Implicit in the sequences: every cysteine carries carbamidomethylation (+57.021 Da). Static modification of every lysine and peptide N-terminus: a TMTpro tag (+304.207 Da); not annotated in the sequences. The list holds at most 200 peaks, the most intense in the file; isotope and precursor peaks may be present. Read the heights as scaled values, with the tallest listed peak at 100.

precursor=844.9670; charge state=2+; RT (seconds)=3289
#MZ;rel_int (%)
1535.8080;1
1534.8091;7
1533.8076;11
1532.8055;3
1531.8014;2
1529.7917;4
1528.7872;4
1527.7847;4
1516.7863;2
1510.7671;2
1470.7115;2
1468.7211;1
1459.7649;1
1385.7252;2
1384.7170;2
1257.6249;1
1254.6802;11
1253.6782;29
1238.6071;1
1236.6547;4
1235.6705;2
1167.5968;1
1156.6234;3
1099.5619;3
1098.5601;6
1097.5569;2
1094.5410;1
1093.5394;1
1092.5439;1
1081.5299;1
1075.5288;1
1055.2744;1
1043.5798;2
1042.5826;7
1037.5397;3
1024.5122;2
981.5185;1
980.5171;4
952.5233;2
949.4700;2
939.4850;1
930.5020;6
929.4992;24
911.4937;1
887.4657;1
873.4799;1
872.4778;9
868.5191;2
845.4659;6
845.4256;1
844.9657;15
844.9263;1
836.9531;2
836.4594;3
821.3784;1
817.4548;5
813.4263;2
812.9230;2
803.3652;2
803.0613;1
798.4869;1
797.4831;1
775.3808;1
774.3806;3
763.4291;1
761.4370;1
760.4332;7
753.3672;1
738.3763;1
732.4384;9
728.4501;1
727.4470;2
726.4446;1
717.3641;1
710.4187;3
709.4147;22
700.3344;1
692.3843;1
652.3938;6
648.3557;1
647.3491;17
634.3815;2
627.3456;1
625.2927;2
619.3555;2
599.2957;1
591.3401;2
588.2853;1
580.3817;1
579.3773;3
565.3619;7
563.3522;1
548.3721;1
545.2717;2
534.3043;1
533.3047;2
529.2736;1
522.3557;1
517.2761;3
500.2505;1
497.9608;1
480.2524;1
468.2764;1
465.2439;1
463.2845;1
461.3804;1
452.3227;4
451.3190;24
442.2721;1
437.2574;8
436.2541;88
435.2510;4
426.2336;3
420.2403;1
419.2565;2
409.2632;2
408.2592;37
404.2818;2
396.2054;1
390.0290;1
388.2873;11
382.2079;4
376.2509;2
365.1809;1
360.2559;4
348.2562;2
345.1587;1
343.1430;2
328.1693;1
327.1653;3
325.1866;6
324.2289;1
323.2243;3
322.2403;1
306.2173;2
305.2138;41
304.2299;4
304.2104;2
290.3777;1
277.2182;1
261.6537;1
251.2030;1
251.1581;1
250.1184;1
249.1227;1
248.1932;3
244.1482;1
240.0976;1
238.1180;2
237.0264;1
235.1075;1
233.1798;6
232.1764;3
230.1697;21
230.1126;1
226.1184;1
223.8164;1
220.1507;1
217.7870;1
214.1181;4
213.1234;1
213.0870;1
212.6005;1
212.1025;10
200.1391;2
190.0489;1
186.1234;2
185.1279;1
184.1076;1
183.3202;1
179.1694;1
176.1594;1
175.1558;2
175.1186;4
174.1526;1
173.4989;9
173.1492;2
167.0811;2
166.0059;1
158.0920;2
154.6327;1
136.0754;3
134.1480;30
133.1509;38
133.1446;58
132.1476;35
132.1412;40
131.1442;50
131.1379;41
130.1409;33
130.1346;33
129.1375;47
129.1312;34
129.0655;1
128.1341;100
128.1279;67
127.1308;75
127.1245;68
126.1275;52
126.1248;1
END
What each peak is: 126.1248 is tag reporter, 126.1275 is tag reporter, 127.1245 is tag reporter, 127.1308 is tag reporter, 128.1279 is tag reporter, 128.1341 is tag reporter, 129.1312 is tag reporter, 129.1375 is tag reporter, 130.1346 is tag reporter, 130.1409 is tag reporter, 131.1379 is tag reporter, 131.1442 is tag reporter, 132.1412 is tag reporter, 132.1476 is tag reporter, 133.1446 is tag reporter, 133.1509 is tag reporter, 134.1480 is tag reporter, 184.1076 is int(PN-CO), 212.1025 is int(PN), 305.2138 is cleaved tag, 306.2173 is cleaved tag 13C, 325.1866 is int(PNL), 408.2592 is a(1), 409.2632 is a(1) 13C, 436.2541 is b(1), 437.2574 is b(1) 13C, 451.3190 is y(1), 452.3227 is y(1) 13C, 522.3557 is y(2), 533.3047 is b(2), 534.3043 is b(2) 13C, 619.3555 is a(3), 627.3456 is y(8)++, 647.3491 is b(3), 648.3557 is b(3) 13C, 732.4384 is a(4), 760.4332 is b(4), 761.4370 is b(4) 13C, 836.4594 is precursor-NH3++, 844.9657 is precursor++, 845.4659 is precursor++ 13C, 929.4992 is y(5), 930.5020 is y(5) 13C, 1042.5826 is y(6), 1043.5798 is y(6) 13C, 1156.6234 is y(7), 1167.5968 is b(7), 1236.6547 is y(8)-NH3, 1238.6071 is b(8), 1253.6782 is y(8), 1254.6802 is y(8) 13C
Call: MPNLM[Oxidation]LM[Oxidation]AK
ID confidence: fairly high
Mods: oxidation on M5 and oxidation on M7
Chemical formula: C61[13C]14H131N13[15N]4O19S3
Calculated mass: 1687.9320 Da
Intensity explained: 77%
Protein match: Phosphatidylinositol 4,5-bisphosphate 3-kinase catalytic subunit alpha isoform (Pik3ca, A0A0G2K344)
Protein's organism: Rattus norvegicus
Order not fixed by the main ion series: M5-M7

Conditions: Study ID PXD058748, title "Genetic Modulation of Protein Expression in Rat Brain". The specimen is from Rattus norvegicus. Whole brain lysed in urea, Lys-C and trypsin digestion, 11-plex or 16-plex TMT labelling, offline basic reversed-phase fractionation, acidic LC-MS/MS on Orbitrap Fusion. Conditions of this sample: material: whole brain. The protease here was trypsin. The instrument in this experiment was Orbitrap Fusion; ions were fragmented by HCD.